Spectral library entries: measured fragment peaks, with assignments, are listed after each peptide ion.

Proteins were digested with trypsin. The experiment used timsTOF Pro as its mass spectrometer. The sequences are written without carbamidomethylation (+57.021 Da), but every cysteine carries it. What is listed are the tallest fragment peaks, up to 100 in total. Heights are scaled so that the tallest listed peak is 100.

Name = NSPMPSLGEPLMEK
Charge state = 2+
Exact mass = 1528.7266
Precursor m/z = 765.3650
217.081 : 6, 218.095 : 6, 260.148 : 7, 276.148 : 6 y2, 282.086 : 7, 299.132 : 13 b3,
337.099 : 7, 365.128 : 6, 368.222 : 7, 369.210 : 7, 393.183 : 6, 409.261 : 10,
425.233 : 6, 430.176 : 8 b4, 439.471 : 6, 448.239 : 8, 451.199 : 7, 458.196 : 6,
484.233 : 9 int PSLGE, 501.621 : 9, 529.684 : 8, 540.247 : 9, 544.761 : 7, 550.155 : 6,
550.170 : 6, 550.778 : 42 y10^2, 550.948 : 6, 551.176 : 12, 564.313 : 6, 579.714 : 6,
592.322 : 8, 593.277 : 7, 593.316 : 8, 605.295 : 6, 608.791 : 23, 616.296 : 7 y11^2,
616.811 : 8, 617.328 : 24 y5, 624.313 : 6, 634.823 : 6, 635.068 : 7, 635.249 : 6,
642.280 : 6, 643.259 : 8, 650.809 : 16, 652.301 : 7, 659.310 : 24, 659.329 : 6,
660.329 : 8, 664.829 : 81 y12^2, 666.319 : 7, 668.336 : 6, 676.837 : 8, 682.351 : 7,
683.372 : 7, 689.290 : 6, 711.848 : 8, 712.793 : 8, 713.330 : 8, 715.334 : 6,
727.345 : 6 b7, 735.323 : 6, 745.375 : 9, 746.368 : 8 y6, 748.370 : 6, 756.346 : 6,
756.364 : 6 parent-18^2, 756.863 : 16 parent-17^2, 757.421 : 6, 767.345 : 6 b8-17, 767.893 : 7, 783.933 : 7,
800.315 : 8, 803.378 : 10, 803.392 : 20 y7, 849.451 : 17, 850.466 : 9, 855.416 : 7,
856.418 : 12, 868.360 : 8, 880.189 : 7, 899.384 : 11, 903.383 : 6, 910.502 : 6,
916.473 : 11 y8, 962.529 : 16, 1003.505 : 17 y9, 1005.505 : 8, 1012.456 : 7, 1018.474 : 7,
1098.499 : 6, 1100.534 : 15, 1100.563 : 85 y10, 1101.554 : 100, 1102.584 : 7, 1151.528 : 6,
1217.577 : 13, 1231.591 : 8 y11, 1328.656 : 8 y12, 1329.642 : 6
END
Certainty: 99%

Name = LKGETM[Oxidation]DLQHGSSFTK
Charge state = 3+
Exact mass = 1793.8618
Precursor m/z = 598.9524
234.139 : 19, 238.130 : 16, 240.128 : 18, 299.201 : 28 b3, 350.073 : 16, 364.156 : 19,
374.638 : 20, 382.181 : 19 y7^2, 388.066 : 18, 395.226 : 29 y3, 414.203 : 21, 427.535 : 22,
435.075 : 18, 438.018 : 18, 441.584 : 21, 446.471 : 17, 452.623 : 19, 459.128 : 21,
464.208 : 16, 464.246 : 16 y4-18, 470.093 : 19, 474.048 : 23, 482.259 : 28 y4, 486.130 : 17,
492.004 : 18, 497.055 : 18, 498.130 : 16, 499.230 : 20, 508.249 : 21 b9-17^2, 512.541 : 21,
517.130 : 21, 518.739 : 17, 520.611 : 23, 523.611 : 21, 528.246 : 18, 529.607 : 17,
533.122 : 41, 534.588 : 32, 539.776 : 16, 540.599 : 17, 541.141 : 16, 544.631 : 17,
550.179 : 21, 551.128 : 17, 551.244 : 17, 552.582 : 20, 561.263 : 71 y15^3, 568.774 : 25,
569.094 : 18, 569.287 : 16 y5, 572.264 : 16, 577.086 : 16, 577.136 : 37, 577.624 : 39 parent-64^3,
584.598 : 18, 584.613 : 19, 585.289 : 16 b10^2, 585.651 : 17, 591.274 : 26, 592.924 : 19,
592.947 : 17 parent-18^3, 609.247 : 19, 618.289 : 19, 626.309 : 76 y6, 633.789 : 28 y11^2, 635.269 : 33,
635.322 : 20, 644.781 : 18, 646.244 : 17, 653.311 : 18, 676.323 : 27 b6, 678.232 : 19,
684.308 : 87 y12^2, 695.775 : 18, 701.822 : 18, 717.861 : 19, 728.354 : 23, 736.327 : 18,
740.822 : 16, 745.349 : 62 y7-18, 749.339 : 26, 757.351 : 16, 763.372 : 32 y7, 764.327 : 24,
768.334 : 16 y14-18^2, 773.355 : 20 b7-18, 777.336 : 66 y14^2, 777.847 : 100, 791.302 : 17, 791.355 : 36 b7,
810.887 : 17, 826.336 : 19, 834.377 : 35, 875.402 : 17, 891.419 : 25 y8, 892.413 : 29,
893.399 : 17, 1004.497 : 23 y9, 1005.495 : 25 y9 13C, 1147.483 : 17
END
Certainty: 99%

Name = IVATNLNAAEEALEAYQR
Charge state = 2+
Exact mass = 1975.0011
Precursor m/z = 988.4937
271.100 : 16, 341.171 : 14, 354.177 : 13, 387.187 : 15, 404.245 : 16, 416.209 : 22,
427.337 : 17, 427.367 : 29, 437.247 : 20, 456.214 : 17, 464.229 : 15, 464.256 : 13,
466.238 : 13 y3, 468.276 : 12, 471.270 : 17, 471.280 : 13, 483.250 : 15, 489.283 : 16,
499.279 : 49 b5, 503.280 : 16, 511.321 : 16, 517.283 : 18, 537.268 : 54 y4, 551.281 : 24,
567.276 : 24, 595.341 : 58 b6-17, 601.257 : 19, 612.366 : 41 b6, 613.361 : 36, 616.379 : 24,
628.341 : 13, 639.304 : 14, 641.307 : 15, 650.273 : 14, 662.320 : 17, 663.281 : 18,
666.307 : 55 y5, 683.402 : 13, 709.385 : 40 b7-17, 713.422 : 100, 714.412 : 69, 726.405 : 13 b7,
727.411 : 18, 738.367 : 14, 764.396 : 15, 774.342 : 16, 780.400 : 20, 797.420 : 28,
797.445 : 21 b8, 798.449 : 24, 800.446 : 12, 800.852 : 17, 827.313 : 14, 841.472 : 51,
846.893 : 31, 846.913 : 31 y15^2, 847.916 : 34, 850.425 : 43 y7, 851.446 : 13 b9-17, 858.395 : 15,
868.473 : 20 b9, 873.430 : 22 y16-18^2, 883.420 : 31, 897.371 : 17, 903.403 : 21, 916.451 : 17,
916.968 : 22, 961.481 : 20 y8-18, 962.966 : 18, 966.999 : 21, 970.484 : 24, 970.972 : 16,
971.474 : 21, 972.525 : 16, 976.477 : 12, 976.572 : 13, 979.481 : 57 y8, 979.510 : 15 parent-18^2,
980.469 : 14, 980.978 : 23, 981.472 : 40, 992.186 : 15, 992.669 : 19, 1074.575 : 13,
1108.482 : 22, 1108.519 : 59 y9, 1109.549 : 18 b11-17, 1110.541 : 22, 1179.563 : 32 y10, 1194.622 : 16,
1198.604 : 22, 1201.590 : 15, 1250.595 : 21 y11, 1251.588 : 26 y11 13C, 1263.564 : 44, 1265.572 : 19,
1270.224 : 15, 1310.678 : 17 b13, 1348.625 : 14, 1457.665 : 13
END
Certainty: 99%